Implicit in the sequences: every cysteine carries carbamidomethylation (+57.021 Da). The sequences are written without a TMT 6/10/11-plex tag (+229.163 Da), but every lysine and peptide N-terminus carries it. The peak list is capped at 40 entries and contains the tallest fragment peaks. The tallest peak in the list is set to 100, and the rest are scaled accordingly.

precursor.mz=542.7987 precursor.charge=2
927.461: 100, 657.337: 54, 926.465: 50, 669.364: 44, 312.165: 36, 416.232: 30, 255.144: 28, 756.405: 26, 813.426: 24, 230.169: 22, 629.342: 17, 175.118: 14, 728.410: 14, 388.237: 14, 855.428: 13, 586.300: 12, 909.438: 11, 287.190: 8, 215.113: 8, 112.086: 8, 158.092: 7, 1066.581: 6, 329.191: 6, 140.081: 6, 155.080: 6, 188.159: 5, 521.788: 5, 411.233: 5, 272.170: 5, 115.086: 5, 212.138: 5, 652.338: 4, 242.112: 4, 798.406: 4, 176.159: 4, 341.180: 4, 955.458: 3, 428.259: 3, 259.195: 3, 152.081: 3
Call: GEP(+15.99)GAVGPR 75%
Peaks accounted for:
927.461: 100 = ?, 657.337: 54 = b5, 926.465: 50 = ?, 669.364: 44 = y7, 312.165: 36 = y3-NH3, 416.232: 30 = b2, 255.144: 28 = y2-NH3, 756.405: 26 = b6, 813.426: 24 = b7, 230.169: 22 = whole tag, 629.342: 17 = a5, 175.118: 14 = y1, 728.410: 14 = a6, 388.237: 14 = a2, 855.428: 13 = ?, 586.300: 12 = b4, 909.438: 11 = ?, 287.190: 8 = b1, 215.113: 8 = ?, 112.086: 8 = R-NH3 immonium, 158.092: 7 = y1-NH3, 1066.581: 6 = ?, 329.191: 6 = y3, 140.081: 6 = ?, 155.080: 6 = int GP, 188.159: 5 = ?, 521.788: 5 = ?, 411.233: 5 = y4-NH3, 272.170: 5 = y2, 115.086: 5 = ?, 212.138: 5 = ?, 652.338: 4 = y7-NH3, 242.112: 4 = int P(+15.99)GA, 798.406: 4 = y8, 176.159: 4 = ?, 341.180: 4 = int P(+15.99)GAV, 955.458: 3 = ?, 428.259: 3 = y4, 259.195: 3 = a1, 152.081: 3 = ?

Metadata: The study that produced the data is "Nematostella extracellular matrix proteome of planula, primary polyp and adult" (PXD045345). This one is from Nematostella vectensis. Sample conditions: material: decellularized mesoglea (extracellular matrix). The protease used was trypsin. Tandem mass spectra were obtained on Q Exactive.